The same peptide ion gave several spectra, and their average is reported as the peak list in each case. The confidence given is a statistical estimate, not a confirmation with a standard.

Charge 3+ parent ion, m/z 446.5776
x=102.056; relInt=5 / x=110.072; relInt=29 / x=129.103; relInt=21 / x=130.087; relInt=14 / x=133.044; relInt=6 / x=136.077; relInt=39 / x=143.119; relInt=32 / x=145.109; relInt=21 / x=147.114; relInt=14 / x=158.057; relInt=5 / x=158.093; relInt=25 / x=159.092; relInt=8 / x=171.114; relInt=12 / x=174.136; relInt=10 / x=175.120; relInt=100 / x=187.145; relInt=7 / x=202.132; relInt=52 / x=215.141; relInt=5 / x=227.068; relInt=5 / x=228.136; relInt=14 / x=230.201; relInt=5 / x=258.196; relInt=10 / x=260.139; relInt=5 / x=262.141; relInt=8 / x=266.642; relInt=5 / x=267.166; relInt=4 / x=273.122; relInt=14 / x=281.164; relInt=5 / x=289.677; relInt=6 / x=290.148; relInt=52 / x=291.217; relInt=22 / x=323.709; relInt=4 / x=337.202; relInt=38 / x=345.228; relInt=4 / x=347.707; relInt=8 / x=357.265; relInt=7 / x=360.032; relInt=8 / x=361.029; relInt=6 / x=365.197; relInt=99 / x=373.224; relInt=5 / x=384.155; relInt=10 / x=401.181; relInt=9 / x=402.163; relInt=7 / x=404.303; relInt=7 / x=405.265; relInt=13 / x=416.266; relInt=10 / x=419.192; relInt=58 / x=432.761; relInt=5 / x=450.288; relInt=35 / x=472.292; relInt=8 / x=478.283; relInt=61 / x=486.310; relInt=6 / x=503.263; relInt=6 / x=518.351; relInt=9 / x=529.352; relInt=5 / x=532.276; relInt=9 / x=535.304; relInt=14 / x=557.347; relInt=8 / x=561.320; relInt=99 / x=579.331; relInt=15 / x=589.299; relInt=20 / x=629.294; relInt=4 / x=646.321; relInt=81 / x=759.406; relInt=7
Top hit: (itraq4)-GYLTIGGIEDR
Match probability: 0.99
Modifications: an iTRAQ 4-plex tag on the N-terminus; Formula: C56[13C]3H96N15[15N]O19; Theoretical neutral mass: 1336.7109 Da; Intensity explained: 75%; Bond coverage: 10 of 10; Protein: Plasmepsin I (PMI, Q7KQM4); Residues: 289-299; Taxon: Plasmodium falciparum; Stretches of unproven order: none
Fragment assignments: 102.056 imm(E), 136.077 imm(Y), 143.119 internal IG-CO, 145.109 tag ion, 158.093 y1-NH3, 171.114 internal IG, 174.136 a1, 175.120 y1, 187.145 internal LT-CO, 202.132 b1, 215.141 internal LT, 228.136 internal IGG, 266.642 y4 2+, 273.122 y2-NH3, 290.148 y2, 337.202 a2, 365.197 b2, 401.181 y3-H2O, 402.163 y3-NH3, 419.192 y3, 450.288 a3, 478.283 b3, 532.276 y4, 561.320 b4-H2O, 579.331 b4, 589.299 y5, 629.294 y6-NH3, 646.321 y6, 759.406 y7

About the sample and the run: The sample under study is from Plasmodium falciparum. The spectra were recorded with HCD fragmentation.